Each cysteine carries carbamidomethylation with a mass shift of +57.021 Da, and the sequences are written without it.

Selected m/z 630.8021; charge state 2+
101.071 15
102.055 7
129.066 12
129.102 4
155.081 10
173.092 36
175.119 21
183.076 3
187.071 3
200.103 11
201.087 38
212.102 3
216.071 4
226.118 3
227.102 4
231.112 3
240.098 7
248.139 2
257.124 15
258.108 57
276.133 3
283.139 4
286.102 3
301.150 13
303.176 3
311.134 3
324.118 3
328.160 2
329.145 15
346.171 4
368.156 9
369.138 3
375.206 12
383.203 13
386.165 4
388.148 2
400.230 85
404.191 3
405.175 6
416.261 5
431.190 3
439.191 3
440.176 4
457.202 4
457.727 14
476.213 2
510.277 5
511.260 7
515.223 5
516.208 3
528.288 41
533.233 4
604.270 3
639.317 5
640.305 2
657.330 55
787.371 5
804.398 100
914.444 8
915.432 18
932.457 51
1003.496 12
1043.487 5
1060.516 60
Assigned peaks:
  101.071 immonium Q
  102.055 immonium E
  129.066 internal GA
  173.092 a_2
  175.119 y_1
  183.076 b_2-H2O
  187.071 internal EG
  200.103 internal AQ
  201.087 b_2
  226.118 internal QP
  240.098 b_3-H2O
  248.139 internal QF-CO
  257.124 internal GAQ
  258.108 b_3
  276.133 internal QF
  301.150 a_4
  303.176 y_2
  311.134 b_4-H2O
  329.145 b_4
  383.203 y_3-NH3
  386.165 internal EGAQ
  400.230 y_3
  404.191 internal GAQF
  405.175 internal QFE
  439.191 b_5-H2O
  440.176 b_5-NH3
  457.202 b_5
  457.727 y_7-H2O++
  476.213 internal AQFE
  510.277 y_4-H2O
  511.260 y_4-NH3
  528.288 y_4
  533.233 internal QFEQ
  604.270 b_6
  639.317 y_5-H2O
  640.305 y_5-NH3
  657.330 y_5
  787.371 y_6-NH3
  804.398 y_6
  914.444 y_7-H2O
  915.432 y_7-NH3
  932.457 y_7
  1003.496 y_8
  1043.487 y_9-NH3
  1060.516 y_9
Putative peptide: AEGAQFEQPQR
Posterior probability: 0.99
Precursor error: +0.1 ppm | Explained intensity: 90% | Bonds covered: 9 of 10 | Precursor neutral mass: 1259.590 Da

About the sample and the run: Experimental condition: organism: microbial mat metagenome (Epsilon- and Gammaproteobacteria); material: filamentous microbial biofilm; setting: shallow-water marine gas vent, about 3 m depth; extract: total protein, Laemmli buffer and urea, in-gel trypsin digest; method: label-free nanoLC-MS/MS, C18, Q Exactive HF, data-dependent acquisition. Proteins were proteolysed with trypsin.